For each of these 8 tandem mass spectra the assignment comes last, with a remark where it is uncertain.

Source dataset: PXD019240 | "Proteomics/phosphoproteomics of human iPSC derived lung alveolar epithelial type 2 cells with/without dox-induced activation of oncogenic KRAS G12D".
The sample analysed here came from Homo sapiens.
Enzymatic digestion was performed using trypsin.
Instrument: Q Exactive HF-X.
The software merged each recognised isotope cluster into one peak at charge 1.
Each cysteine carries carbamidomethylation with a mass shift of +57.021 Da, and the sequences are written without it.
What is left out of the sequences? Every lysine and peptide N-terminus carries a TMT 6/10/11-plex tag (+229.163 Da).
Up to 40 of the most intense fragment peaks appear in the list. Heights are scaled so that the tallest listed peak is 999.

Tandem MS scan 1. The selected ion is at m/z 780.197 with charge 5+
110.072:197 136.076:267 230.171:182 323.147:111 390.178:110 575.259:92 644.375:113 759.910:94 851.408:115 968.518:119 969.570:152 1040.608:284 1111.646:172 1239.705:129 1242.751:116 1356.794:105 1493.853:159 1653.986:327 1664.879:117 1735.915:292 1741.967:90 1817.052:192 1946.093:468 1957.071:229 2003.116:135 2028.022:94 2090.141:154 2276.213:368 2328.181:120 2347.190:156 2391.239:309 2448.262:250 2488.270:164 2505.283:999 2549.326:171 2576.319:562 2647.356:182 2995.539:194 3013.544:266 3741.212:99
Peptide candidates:
1. RAEVNGLAAQGKYEGSGEDGGAAAQSLYIANHAY (near certain, 99%)
Protein match: Fructose-bisphosphate aldolase C (ALDOC, P09972); Order not fixed by the main ion series: R1-L7, G11-K12, G17-E18, A24-L27, Y28-I29, A30-N31, H32-Y34
What each peak is:
110.072 imm. H
136.076 imm. Y
230.171 cleaved tag
323.147 int ANH
390.178 y3
575.259 y5
851.408 y7
969.570 b7
1040.608 b8
1111.646 b9
1239.705 b10
1653.986 b12
1817.052 b13
1946.093 b14
2003.116 b15
2090.141 b16
2276.213 b18
2391.239 b19
2448.262 b20
2488.270 b21-NH3
2505.283 b21
2576.319 b22
2647.356 b23

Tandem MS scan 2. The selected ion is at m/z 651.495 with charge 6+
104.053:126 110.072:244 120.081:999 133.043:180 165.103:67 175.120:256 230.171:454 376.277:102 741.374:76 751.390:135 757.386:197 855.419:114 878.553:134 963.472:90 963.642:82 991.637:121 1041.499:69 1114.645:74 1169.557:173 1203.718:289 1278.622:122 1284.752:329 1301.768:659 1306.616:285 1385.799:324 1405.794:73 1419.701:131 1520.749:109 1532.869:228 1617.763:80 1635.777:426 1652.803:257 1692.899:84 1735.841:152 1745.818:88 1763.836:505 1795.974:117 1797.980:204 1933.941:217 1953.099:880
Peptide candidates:
1. EGSTHNWQHITDQIGMFCFTGLKPEQVER (near certain, 99%)
Protein match: Aspartate aminotransferase, mitochondrial (GOT2, P00505); Order not fixed by the main ion series: E1-H5, I14-G15, M16-F17, G21-L22, P24-E28
What each peak is:
104.053 imm. M
110.072 imm. H
120.081 imm. F
133.043 imm. C(cam)
175.120 y1
230.171 cleaved tag
741.374 b5
757.386 y6
855.419 b6
1041.499 b7
1114.645 y7
1169.557 b8
1278.622 a9
1284.752 y9
1306.616 b9
1385.799 y10
1419.701 b10
1520.749 b11
1532.869 y11
1617.763 b12-H2O
1635.777 b12
1692.899 y12
1735.841 y27-H2O++
1745.818 b13-H2O
1763.836 b13
1933.941 b15

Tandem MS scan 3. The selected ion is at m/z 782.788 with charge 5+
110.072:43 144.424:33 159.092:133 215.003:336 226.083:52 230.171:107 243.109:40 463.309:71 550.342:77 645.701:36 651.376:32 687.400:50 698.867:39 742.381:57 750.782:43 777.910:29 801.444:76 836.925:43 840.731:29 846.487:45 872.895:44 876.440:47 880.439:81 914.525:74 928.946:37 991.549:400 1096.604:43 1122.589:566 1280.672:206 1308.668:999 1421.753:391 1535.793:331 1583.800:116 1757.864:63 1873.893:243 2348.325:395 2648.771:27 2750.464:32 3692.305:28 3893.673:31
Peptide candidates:
1. KSDSDMWINQSSSLDSSTSSQEHLNHSSK (very likely, 90%)
Protein match: Afadin (AFDN, P55196); Order not fixed by the main ion series: K1-D5, Q10-D15, T18-H23, S28-K29
What each peak is:
110.072 imm. H
159.092 imm. W
230.171 cleaved tag
243.109 int NQ
463.309 y2
550.342 y3
687.400 y4
801.444 y5
914.525 y6
991.549 b5
1122.589 b6
1280.672 a7
1308.668 b7
1421.753 b8
1535.793 b9
1583.800 y12
1757.864 y14

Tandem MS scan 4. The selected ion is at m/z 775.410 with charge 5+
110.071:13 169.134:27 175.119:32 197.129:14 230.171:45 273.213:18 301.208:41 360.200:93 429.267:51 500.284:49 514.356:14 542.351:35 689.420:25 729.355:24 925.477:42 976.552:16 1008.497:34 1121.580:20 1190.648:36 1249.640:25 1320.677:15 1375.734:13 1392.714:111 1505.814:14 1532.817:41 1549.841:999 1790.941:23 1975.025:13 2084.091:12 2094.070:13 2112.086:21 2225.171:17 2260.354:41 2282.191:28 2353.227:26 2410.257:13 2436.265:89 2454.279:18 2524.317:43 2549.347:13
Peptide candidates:
1. EGAAPGAARPTAPNAQTPSHLGATLPVGQPVGGDPEVR (very likely, 90%)
Protein match: SHC-transforming protein 1 (SHC1, P29353); Order not fixed by the main ion series: E1-T17, P18-S19, L25-Q29, P30-V31, G32-D34, P35-V37
What each peak is:
110.071 imm. H
175.119 y1
230.171 cleaved tag
500.284 y4
729.355 y7
925.477 y9
1190.648 b11-H2O
1790.941 b17
1975.025 b19
2084.091 a20
2094.070 b20-H2O
2112.086 b20
2225.171 b21
2282.191 b22
2353.227 b23
2436.265 b24-H2O
2454.279 b24
2549.347 b25-H2O

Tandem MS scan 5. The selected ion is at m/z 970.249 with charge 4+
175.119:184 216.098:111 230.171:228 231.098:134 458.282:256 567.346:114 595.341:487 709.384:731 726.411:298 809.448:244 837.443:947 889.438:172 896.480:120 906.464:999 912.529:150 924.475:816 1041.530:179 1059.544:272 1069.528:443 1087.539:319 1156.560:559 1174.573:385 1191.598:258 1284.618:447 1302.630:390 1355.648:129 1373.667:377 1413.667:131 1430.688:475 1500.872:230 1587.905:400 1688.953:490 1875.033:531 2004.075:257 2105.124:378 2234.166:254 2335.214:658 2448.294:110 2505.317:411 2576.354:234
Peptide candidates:
1. VEHNQSYSQAGITETEWTSGSSKGGPLQALTR (near certain, 99%)
Protein match: Lamina-associated polypeptide 2, isoforms beta/gamma (TMPO, P42167); Order not fixed by the main ion series: V1-E2, G20-K23, G24-T31
What each peak is:
175.119 y1
216.098 int QS
230.171 cleaved tag
231.098 int TE
458.282 b2
567.346 a3
595.341 b3
709.384 b4
809.448 a5
837.443 b5
896.480 a6
906.464 b6-H2O
912.529 y9
924.475 b6
1059.544 a7
1069.528 b7-H2O
1087.539 b7
1156.560 b8-H2O
1174.573 b8
1284.618 b9-H2O
1302.630 b9
1355.648 b10-H2O
1373.667 b10
1413.667 b11-NH3
1430.688 b11
1500.872 y13
1587.905 y14
1688.953 y15
1875.033 y16
2004.075 y17
2105.124 y18
2234.166 y19
2335.214 y20
2448.294 y21
2505.317 y22
2576.354 y23

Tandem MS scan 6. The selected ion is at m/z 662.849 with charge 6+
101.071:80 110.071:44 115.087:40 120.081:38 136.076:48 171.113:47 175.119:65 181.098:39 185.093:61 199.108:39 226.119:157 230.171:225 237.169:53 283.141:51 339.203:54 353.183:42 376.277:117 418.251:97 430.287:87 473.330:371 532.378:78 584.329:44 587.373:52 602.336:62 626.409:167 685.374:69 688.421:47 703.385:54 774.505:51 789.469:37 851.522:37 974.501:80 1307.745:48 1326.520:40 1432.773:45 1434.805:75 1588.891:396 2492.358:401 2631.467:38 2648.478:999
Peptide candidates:
1. STPSTSTTPTATQPTSLGQLAVQSPGQSNQTTNPK (toss-up, 60%)
What each peak is:
101.071 imm. Q
230.171 cleaved tag
237.169 y2++
283.141 int PGQ
376.277 y1
418.251 b2
473.330 y2
584.329 b4-H2O
587.373 y3
602.336 b4
685.374 b5-H2O
688.421 y4
703.385 b5
789.469 y5
974.501 b8-H2O

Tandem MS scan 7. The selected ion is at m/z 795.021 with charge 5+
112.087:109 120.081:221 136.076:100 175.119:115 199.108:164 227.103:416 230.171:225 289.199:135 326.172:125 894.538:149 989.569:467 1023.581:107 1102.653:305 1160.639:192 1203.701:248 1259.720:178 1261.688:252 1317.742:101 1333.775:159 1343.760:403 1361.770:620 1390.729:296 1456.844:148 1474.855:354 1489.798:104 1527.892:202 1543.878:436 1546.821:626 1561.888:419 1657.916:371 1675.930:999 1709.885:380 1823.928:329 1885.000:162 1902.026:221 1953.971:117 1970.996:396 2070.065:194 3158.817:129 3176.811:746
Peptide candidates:
1. ATDKDITGTLSNPEVFNYGVETHEAYKQR (near certain, 99%)
Protein match: Ribosyldihydronicotinamide dehydrogenase [quinone] (NQO2, P16083); Order not fixed by the main ion series: A1-D5, G8-T9, P13-E14, A25-Q28
What each peak is:
112.087 imm. R-NH3
120.081 imm. F
136.076 imm. Y
175.119 y1
199.108 int PE-CO
227.103 int PE
230.171 cleaved tag
326.172 int PEV
894.538 y5
989.569 b5
1023.581 y6
1102.653 b6
1160.639 y7
1203.701 b7
1261.688 y8
1333.775 a9
1343.760 b9-H2O
1361.770 b9
1390.729 y9
1456.844 b10-H2O
1474.855 b10
1489.798 y10
1543.878 b11-H2O
1546.821 y11
1561.888 b11
1657.916 b12-H2O
1675.930 b12
1709.885 y12
1823.928 y13
1885.000 b14-NH3
1902.026 b14
1953.971 y14-NH3
1970.996 y14
2070.065 y15

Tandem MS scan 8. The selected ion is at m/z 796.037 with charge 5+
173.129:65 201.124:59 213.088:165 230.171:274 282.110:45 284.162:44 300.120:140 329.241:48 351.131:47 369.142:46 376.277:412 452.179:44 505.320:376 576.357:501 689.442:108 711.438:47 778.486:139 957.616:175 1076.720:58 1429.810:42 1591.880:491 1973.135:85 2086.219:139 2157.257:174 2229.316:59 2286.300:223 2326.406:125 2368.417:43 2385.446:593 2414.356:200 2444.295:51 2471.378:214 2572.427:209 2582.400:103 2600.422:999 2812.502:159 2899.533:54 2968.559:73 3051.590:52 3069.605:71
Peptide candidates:
1. ALAKDQTNEGKELAEQGEPDSSTLSLAEK (near certain, 99%)
Protein match: Supervillin (SVIL, O95425); Order not fixed by the main ion series: A1-D5, Q6-E9, G10-E12, P19-D20, S22-S25
What each peak is:
173.129 int LS-CO
201.124 int LS
213.088 int PD
230.171 cleaved tag
282.110 int PDS-H2O
300.120 int PDS
376.277 y1
505.320 y2
576.357 y3
689.442 y4
957.616 b5
1429.810 b9
1973.135 b12
2086.219 b13
2157.257 b14
2286.300 b15
2414.356 b16
2471.378 b17
2572.427 a18
2582.400 b18-H2O
2600.422 b18
2812.502 b20
2899.533 b21
2968.559 b22-H2O
3069.605 b23-H2O